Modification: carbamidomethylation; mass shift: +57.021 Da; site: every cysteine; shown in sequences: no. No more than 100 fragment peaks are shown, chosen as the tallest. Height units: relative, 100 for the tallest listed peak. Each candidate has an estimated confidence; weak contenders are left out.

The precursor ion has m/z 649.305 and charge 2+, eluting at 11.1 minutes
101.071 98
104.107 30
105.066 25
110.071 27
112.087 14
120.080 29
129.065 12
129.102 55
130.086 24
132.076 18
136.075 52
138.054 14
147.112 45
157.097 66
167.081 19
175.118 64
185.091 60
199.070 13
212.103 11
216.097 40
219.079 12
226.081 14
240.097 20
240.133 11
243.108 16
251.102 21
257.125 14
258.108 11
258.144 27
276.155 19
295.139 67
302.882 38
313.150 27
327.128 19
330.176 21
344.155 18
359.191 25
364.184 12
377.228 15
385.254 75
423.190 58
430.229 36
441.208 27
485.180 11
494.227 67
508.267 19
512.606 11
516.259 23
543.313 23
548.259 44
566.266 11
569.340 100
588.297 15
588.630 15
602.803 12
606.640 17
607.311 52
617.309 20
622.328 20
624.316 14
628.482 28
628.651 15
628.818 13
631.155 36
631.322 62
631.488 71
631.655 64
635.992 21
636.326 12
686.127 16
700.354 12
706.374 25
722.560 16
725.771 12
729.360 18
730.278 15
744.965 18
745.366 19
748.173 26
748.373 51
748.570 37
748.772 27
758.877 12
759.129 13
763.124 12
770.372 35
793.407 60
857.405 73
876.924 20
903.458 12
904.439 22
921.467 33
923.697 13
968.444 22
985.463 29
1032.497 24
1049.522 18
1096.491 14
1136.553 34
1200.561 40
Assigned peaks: 147.112 is y1, 276.155 is y2, 423.190 is y3, 494.227 is y4, 607.311 is y5, 770.372 is y6, 857.405 is y7, 985.463 is y8, 1200.561 is y10, 185.091 is b2, 313.150 is b3, 441.208 is b4, 129.102 is y1-H2O, 130.086 is y1-NH3, 258.144 is y2-H2O, 359.191 is y3-CH4SO, 430.229 is y4-CH4SO, 543.313 is y5-CH4SO, 706.374 is y6-CH4SO, 793.407 is y7-CH4SO, 921.467 is y8-CH4SO, 968.444 is y8-NH3, 1049.522 is y9-CH4SO, 1096.491 is y9-NH3, 548.259 is y9-H2O²⁺, 1136.553 is y10-CH4SO, 167.081 is b2-H2O, 295.139 is b3-H2O, 157.097 is a2, 617.309 is precursor-CH4SO²⁺, 344.155 is int. SQQ, 364.184 is int. SYL, 101.071 is immonium Q, 136.075 is immonium Y
Peptide: PSQQSYLAM[Oxidation]EK (firm)
Modifications: oxidation on M9; Calculated mass: 1296.6020 Da; Explained intensity: 46%; Cleavages seen: 10 of 10; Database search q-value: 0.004; Peptide ends: one end was not made by the enzyme; Residues whose order the peaks leave open: none

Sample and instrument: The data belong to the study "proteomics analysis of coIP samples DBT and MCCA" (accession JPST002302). Species of origin: Mus musculus. Conditions of this sample: genotype: wild type; treatment: anti-MCCA antibody pull-down. Enzymatic digestion was performed using trypsin. Measured on Q Exactive (HCD).